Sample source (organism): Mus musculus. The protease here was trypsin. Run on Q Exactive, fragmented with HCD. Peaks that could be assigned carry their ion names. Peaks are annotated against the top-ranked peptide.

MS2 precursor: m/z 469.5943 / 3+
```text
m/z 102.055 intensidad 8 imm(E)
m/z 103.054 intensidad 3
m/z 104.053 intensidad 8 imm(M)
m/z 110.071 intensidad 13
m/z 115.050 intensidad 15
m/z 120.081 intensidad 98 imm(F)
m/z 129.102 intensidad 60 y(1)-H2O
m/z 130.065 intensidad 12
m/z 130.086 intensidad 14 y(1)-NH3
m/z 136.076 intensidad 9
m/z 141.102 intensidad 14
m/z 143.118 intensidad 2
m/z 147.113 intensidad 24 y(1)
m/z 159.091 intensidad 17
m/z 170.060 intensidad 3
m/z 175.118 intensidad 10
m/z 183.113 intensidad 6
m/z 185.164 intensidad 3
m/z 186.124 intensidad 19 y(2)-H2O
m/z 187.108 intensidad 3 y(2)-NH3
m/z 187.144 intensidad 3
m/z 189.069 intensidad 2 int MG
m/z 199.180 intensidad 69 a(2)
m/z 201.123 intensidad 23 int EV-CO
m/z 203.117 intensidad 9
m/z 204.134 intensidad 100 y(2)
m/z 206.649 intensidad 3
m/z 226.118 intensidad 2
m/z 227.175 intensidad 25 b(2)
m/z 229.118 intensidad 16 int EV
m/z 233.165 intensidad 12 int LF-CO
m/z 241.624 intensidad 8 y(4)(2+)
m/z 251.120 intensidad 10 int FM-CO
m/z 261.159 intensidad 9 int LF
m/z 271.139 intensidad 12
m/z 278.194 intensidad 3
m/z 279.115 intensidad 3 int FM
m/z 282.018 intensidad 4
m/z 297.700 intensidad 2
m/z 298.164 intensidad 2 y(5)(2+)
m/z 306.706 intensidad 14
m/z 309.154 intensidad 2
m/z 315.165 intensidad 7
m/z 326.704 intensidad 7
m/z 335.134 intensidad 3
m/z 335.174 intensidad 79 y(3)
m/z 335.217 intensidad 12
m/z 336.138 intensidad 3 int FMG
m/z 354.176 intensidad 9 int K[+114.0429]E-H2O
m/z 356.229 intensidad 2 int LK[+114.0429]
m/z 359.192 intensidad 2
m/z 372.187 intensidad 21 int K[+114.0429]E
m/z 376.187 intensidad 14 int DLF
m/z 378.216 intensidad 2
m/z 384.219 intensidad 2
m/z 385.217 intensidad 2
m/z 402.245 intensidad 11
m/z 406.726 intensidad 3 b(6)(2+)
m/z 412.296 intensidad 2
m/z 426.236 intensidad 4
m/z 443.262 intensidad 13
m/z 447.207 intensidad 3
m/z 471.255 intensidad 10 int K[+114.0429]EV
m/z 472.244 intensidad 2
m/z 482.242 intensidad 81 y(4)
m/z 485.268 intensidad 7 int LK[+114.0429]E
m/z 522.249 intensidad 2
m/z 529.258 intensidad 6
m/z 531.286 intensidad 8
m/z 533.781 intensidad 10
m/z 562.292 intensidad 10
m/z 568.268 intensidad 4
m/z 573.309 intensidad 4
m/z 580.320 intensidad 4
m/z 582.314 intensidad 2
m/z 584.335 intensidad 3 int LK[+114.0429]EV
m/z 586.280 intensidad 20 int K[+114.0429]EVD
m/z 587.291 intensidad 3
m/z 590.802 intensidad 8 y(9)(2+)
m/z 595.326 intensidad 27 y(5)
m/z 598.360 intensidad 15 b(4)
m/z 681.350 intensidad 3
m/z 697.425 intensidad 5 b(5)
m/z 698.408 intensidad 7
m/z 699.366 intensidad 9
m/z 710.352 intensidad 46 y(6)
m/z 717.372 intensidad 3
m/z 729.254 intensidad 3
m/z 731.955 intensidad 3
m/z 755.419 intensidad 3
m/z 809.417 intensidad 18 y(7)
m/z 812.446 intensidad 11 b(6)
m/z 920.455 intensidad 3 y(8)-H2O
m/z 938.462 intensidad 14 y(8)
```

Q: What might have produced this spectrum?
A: LLK[+114.0429]EVDLFMGK
Reliability: firm
Other possibilities: -

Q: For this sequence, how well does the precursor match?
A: The calculated value is m/z 469.5953, and the resulting error is -2.0 ppm.